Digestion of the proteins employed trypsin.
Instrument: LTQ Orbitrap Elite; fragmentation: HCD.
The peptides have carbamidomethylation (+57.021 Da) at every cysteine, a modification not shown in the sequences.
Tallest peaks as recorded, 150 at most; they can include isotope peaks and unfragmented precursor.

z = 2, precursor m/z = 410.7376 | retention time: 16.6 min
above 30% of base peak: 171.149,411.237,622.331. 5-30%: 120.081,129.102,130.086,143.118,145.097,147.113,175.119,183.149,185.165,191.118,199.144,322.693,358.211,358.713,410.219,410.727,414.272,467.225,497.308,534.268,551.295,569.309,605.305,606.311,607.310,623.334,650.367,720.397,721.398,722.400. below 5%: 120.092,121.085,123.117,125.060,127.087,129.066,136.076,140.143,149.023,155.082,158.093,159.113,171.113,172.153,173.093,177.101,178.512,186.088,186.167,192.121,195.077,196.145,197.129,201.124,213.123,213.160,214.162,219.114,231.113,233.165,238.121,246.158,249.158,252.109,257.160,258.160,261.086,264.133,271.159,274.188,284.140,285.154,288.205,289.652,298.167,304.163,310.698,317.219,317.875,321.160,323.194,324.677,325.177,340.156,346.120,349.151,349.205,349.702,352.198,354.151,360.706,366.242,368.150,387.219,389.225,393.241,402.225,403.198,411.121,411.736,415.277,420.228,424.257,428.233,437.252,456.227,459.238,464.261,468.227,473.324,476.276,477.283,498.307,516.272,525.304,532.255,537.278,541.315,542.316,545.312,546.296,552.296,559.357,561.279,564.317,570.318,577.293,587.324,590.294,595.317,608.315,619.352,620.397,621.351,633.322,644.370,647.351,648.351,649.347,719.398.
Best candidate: VVANYVR (confident, 99%)
PTMs: none | Formula: C37H61N11O10 | Precursor error: +0.4 ppm | Bonds covered: 6 of 6 | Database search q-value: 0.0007 | Measured neutral mass: 819.461 Da
Peaks accounted for: imm(Y) = 136.08, int VA-28 = 143.12, y1-17 = 158.09, int VA = 171.11, a2 = 171.15, a2 13C = 172.15, y1 = 175.12, int AN = 186.09, b2 = 199.14, y2-17 = 257.16, y2 = 274.19, int VAN = 285.15, int ANY = 349.15, precursor-17^2 = 402.23, y3-17 = 420.23, y3 = 437.25, y4-17 = 534.27, y4 = 551.30, y4 13C = 552.30, y5-17 = 605.31, y5 = 622.33, y5 13C = 623.33, y6 = 721.40, y6 13C = 722.40